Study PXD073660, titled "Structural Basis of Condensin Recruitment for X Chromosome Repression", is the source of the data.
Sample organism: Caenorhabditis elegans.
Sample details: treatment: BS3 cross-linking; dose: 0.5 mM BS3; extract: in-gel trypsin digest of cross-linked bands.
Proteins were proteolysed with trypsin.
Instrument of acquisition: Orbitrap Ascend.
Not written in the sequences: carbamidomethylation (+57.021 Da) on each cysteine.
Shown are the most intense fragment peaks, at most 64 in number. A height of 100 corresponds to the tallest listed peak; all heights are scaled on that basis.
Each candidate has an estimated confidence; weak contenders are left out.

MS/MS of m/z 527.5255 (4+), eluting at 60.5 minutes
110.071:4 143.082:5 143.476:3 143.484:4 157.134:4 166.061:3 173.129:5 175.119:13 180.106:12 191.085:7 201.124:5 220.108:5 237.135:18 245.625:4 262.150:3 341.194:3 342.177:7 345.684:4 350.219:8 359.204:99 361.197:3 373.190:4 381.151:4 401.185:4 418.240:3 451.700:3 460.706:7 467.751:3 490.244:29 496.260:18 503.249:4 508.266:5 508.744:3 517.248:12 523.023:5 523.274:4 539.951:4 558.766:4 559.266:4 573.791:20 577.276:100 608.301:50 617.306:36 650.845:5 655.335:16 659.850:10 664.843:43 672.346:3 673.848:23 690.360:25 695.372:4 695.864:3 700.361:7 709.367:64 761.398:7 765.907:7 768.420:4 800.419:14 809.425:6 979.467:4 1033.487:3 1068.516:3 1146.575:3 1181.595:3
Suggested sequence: VHIN[Deamidated]GCHTLLSLALSMPSR, very likely
PTMs: deamidation on N4 | Formula: C90H151N27O27S2 | Precursor mass error: +0.7 ppm | Share of listed intensity explained: 83% | Backbone bonds with an ion: 13 of 18 | Species: Caenorhabditis elegans
Labelled peaks:
y5	577.276
y3	359.204
b13^2	709.367
b11-H2O^2	608.301
b12-H2O^2	664.843
b11^2	617.306
y4	490.244
y6	690.360
b12^2	673.848
b10^2	573.791
b2	237.135
b15-H2O^2	800.419
y1	175.119
b9^2	517.248
y3^2	180.106
b3	350.219
b8^2	460.706
y7	761.398
b14^2	765.907
y3-NH3	342.177
b13-H2O^2	700.361
b15^2	809.425
int LS	201.124
precursor-H2O^4	523.023
int LS-CO	173.129
y5-H2O	559.266
y6^2	345.684
immonium H	110.071
b15^3	539.951
precursor-NH3^4	523.274
y4^2	245.625
y2	262.150
y3-H2O	341.194
y6-H2O	672.346
b8-H2O^2	451.700
b10	1146.575
b9	1033.487